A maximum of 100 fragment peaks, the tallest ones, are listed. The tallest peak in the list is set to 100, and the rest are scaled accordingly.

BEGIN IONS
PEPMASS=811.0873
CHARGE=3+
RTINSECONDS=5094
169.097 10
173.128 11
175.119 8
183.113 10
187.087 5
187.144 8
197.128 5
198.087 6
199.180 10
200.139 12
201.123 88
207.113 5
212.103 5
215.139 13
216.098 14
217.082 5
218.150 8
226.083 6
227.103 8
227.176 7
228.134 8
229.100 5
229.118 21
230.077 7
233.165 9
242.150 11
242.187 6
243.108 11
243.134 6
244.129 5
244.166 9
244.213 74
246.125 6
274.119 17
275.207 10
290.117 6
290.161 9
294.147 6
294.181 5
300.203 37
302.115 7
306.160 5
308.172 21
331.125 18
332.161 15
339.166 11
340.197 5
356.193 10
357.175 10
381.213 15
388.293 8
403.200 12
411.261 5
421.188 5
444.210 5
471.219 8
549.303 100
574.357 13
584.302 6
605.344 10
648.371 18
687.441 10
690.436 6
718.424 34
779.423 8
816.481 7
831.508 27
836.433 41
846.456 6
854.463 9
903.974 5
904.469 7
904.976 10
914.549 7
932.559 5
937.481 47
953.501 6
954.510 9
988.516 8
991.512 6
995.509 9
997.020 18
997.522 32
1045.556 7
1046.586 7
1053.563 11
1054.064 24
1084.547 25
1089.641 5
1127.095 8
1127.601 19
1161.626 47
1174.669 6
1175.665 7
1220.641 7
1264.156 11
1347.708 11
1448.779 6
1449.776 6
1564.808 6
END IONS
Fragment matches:
* 549.303 = y5
* 201.123 = y2-NH3
* 1161.626 = b11
* 937.481 = y9
* 836.433 = y8
* 718.424 = b7
* 831.508 = b8
* 1084.547 = y10
* 308.172 = b3
* 331.125 = int(TND)
* 648.371 = y6
* 332.161 = int(PAY)
* 381.213 = y3
* 200.139 = y2-H2O
* 403.200 = int(PAYA)
* 1347.708 = b12
* 605.344 = b6
* 290.161 = b3-H2O
* 218.150 = y2
* 914.549 = b9-H2O
* 290.117 = int(TGM)
* 444.210 = int(ITND)
* 932.559 = b9
* 411.261 = int(PSLI)
ID: GIHPSLIITNDWFTGMVPAYAK
Estimated probability: 0.99
PTMs: none | Chemical formula: C114H171N27O30S | Calculated mass: 2430.2406 Da | Backbone bonds with an ion: 13 of 21 | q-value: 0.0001 | Measured neutral mass: 2430.240 Da | Order taken from the database: G1-H3, P4-L6, N10-D11, G15-M16, P18-A19, A21-K22

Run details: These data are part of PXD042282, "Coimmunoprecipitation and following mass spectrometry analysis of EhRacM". Taxonomy: Entamoeba histolytica HM-1:IMSS. Proteolysis: trypsin. Data acquired on Orbitrap Fusion Lumos.